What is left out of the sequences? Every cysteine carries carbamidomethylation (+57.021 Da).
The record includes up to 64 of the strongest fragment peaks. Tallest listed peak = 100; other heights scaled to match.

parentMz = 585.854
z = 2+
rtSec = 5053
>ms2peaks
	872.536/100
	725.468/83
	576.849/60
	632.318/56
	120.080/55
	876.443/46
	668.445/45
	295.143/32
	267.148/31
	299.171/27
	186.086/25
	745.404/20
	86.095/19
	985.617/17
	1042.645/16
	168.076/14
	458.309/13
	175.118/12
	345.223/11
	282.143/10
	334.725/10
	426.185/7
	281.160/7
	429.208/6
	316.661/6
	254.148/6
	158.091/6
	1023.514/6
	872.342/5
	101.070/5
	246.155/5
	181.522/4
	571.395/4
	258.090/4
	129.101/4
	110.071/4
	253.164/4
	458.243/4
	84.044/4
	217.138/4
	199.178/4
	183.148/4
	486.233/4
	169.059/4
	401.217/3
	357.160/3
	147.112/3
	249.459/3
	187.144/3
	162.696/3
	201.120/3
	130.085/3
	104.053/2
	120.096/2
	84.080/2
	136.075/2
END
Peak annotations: 84.044 = imm(Q-NH3) | 86.095 = imm(L/I) | 101.070 = a1 | 120.080 = imm(F) | 158.091 = a2 | 168.076 = b2-H2O | 169.059 = b2-NH3 | 175.118 = y1 | 186.086 = b2 | 246.155 = y2 | 281.160 = b3-H2O | 282.143 = b3-NH3 | 299.171 = b3 | 334.725 = y6²⁺ | 345.223 = y3 | 429.208 = b4-NH3 | 458.309 = y4 | 486.233 = b5-NH3 | 571.395 = y5 | 576.849 = prec-H2O²⁺ | 668.445 = y6 | 725.468 = y7 | 872.536 = y8 | 985.617 = y9 | 1042.645 = y10
What it could be:
  QGIFGPLIVAR [confident, 99%]
Modified residues: none; Chemical formula: C55H91N15O13; Monoisotopic mass: 1169.6921 Da; Explained intensity: 66%; Neutral mass: 1169.693 Da
Probably co-isolated: FFMLPCVTR (2+), giving 295.143 = b2 | 426.185 = b3 | 632.318 = y5 | 745.404 = y6 | 876.443 = y7 | 1023.514 = y8

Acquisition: Organism of origin: Toxoplasma gondii ME49. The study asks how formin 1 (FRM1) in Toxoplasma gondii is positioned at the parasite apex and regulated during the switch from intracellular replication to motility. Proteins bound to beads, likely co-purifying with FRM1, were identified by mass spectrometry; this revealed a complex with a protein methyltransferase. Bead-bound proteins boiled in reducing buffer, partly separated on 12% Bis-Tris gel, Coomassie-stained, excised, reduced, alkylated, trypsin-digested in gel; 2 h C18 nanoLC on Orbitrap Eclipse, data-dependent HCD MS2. Experimental condition: strain: ME49; extract: in-gel tryptic digest. The enzyme used for digestion was trypsin. These spectra were measured on Orbitrap Eclipse.